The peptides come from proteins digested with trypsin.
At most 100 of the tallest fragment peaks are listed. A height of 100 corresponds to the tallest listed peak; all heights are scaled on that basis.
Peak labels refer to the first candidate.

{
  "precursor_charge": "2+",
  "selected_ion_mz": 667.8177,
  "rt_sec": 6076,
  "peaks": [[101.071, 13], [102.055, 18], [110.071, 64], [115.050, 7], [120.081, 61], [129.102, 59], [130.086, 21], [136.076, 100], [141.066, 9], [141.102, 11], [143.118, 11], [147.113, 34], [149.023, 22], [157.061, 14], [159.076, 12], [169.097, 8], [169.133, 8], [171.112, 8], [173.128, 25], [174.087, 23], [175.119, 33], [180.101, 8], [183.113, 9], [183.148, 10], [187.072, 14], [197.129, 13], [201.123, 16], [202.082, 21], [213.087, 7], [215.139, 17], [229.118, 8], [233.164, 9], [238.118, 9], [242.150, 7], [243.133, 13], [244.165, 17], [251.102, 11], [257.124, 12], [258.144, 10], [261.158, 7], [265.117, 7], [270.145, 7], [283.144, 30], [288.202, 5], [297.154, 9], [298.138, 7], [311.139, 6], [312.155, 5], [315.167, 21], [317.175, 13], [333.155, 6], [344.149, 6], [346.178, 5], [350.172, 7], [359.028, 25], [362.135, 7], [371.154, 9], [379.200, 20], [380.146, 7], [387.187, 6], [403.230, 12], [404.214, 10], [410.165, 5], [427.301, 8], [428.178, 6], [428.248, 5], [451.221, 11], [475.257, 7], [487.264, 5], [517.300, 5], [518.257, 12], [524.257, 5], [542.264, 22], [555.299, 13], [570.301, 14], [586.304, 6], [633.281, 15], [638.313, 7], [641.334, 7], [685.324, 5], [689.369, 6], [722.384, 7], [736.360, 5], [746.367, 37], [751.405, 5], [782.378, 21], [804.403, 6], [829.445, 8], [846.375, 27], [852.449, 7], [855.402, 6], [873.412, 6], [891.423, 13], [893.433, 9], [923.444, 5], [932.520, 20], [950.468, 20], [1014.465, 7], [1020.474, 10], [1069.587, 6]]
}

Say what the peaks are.
147.113 = y1; 379.200 = y3; 542.264 = y4; 641.334 = y5; 804.403 = y6; 891.423 = y7; 1020.474 = y8; 202.082 = b2; 315.167 = b3; 129.102 = y1-H2O; 130.086 = y1-NH3; 524.257 = y4-H2O; 873.412 = y7-H2O; 297.154 = b3-H2O; 298.138 = b3-NH3; 174.087 = a2; 350.172 = internal-SYV; 362.135 = internal-ESY-H2O; 380.146 = internal-ESY; 102.055 = imm(E); 136.076 = imm(Y)

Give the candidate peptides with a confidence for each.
{"NSLESYVYTMK": "99%"}

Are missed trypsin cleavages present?
No, none.

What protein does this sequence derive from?
Heat shock 70 kDa protein homolog (P08418), residues 538 to 548; the same sequence is also encoded elsewhere (other genes: 4).